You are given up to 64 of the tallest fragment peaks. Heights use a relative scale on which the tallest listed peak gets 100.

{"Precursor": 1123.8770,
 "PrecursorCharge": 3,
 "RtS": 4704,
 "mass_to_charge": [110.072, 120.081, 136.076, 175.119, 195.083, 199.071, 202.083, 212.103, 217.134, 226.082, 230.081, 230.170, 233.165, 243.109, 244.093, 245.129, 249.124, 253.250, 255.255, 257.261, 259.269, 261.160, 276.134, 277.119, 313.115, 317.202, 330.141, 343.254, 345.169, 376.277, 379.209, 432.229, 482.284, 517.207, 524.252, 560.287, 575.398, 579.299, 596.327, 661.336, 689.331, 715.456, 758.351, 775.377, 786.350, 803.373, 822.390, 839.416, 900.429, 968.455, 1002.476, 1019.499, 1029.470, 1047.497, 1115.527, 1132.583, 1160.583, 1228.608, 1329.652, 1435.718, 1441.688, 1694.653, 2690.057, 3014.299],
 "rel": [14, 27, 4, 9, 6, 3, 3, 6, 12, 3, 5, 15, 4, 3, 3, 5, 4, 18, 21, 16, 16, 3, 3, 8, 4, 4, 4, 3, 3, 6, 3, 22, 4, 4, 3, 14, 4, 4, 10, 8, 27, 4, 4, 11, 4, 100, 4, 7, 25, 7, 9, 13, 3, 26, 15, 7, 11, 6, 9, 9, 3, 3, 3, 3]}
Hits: {"[TMT6plex]-SDQENPFIFESNQFQTLFENENGHIR": 0.99}
Formula: C146[13C]4H218N39[15N]O49; Precursor error: +5.7 ppm; Matched intensity: 74%; Cleavages seen: 16 of 25; Protein match: Cupin type-1 domain-containing protein (KIW84_056028, A0A9D4X1R0); Location: 30-55; Organism: Pisum sativum; Observed mass: 3368.609 Da
Assignments:
b5	803.373
b4	689.331
imm F	120.081
b7	1047.497
b6	900.429
b2	432.229
intact tag	230.170
y9	1115.527
b3	560.287
imm H	110.072
a7	1019.499
internal PF-CO	217.134
b8	1160.583
a5	775.377
y5	596.327
y11	1329.652
y1	175.119
internal FE	277.119
a4	661.336
a8	1132.583
y8	968.455
y7	839.416
y10	1228.608
internal NP	212.103
internal PF	245.129
b5-NH3	786.350
internal SNQ	330.141
y4	482.284
internal FE-CO	249.124
y7-NH3	822.390
b1	317.202
internal FI-CO	233.165
y5-NH3	579.299
internal SN	202.083
internal QF	276.134
internal NQ	243.109
internal DQ	244.093
internal FI	261.160

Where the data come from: The sample was sourced from Lathyrus oleraceus subsp. oleraceus. Conditions of this sample: material: seed protein isolate. Proteolysis: trypsin. For these measurements the instrument was Q Exactive.